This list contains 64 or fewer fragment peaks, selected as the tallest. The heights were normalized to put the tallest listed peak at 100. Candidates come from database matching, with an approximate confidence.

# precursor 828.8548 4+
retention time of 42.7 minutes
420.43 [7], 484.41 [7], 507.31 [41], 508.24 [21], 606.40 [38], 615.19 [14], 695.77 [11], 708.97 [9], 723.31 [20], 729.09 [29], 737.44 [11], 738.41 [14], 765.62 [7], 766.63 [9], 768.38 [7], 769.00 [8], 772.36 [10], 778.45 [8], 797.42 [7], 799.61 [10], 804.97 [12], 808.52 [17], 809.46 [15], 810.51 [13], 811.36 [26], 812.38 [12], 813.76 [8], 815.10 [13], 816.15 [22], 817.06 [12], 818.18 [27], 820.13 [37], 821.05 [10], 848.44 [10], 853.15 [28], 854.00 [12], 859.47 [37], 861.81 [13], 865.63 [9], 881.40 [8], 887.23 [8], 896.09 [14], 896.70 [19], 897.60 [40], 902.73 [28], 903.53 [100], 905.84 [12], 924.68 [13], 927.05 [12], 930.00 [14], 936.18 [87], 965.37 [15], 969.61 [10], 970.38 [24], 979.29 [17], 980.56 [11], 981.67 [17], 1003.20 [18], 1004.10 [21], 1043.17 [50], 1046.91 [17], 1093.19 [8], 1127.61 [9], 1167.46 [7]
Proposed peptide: RGHNDGEDSLTHTDVSSFQTM[Oxidation]DQMVSNMR isolated at M+1 - 25%; RGHN[Deamidated]DGEDSLTHTDVSSFQTM[Oxidation]DQMVSNMR - 25%; RGHNDGEDSLTHTDVSSFQ[Deamidated]TM[Oxidation]DQMVSNMR - 5%
Neutral mass: 3311.390 Da (M+1 peak)
Ions assigned for the first candidate: 420.43: y3, 507.31: y4, 606.40: y5, 737.44: y6, 980.56: y8, 1127.61: y9, 881.40: b8, 768.38: b14^2, 818.18: b15^2, 1093.19: b20^2, 859.47: b23^3, 936.18: b25^3, 969.61: b18-H2O^2

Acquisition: The specimen is from Homo sapiens. Enzymatic digestion was performed using trypsin. Instrument: LTQ Orbitrap Velos, CID. Fragment tolerance: 0.5 m/z.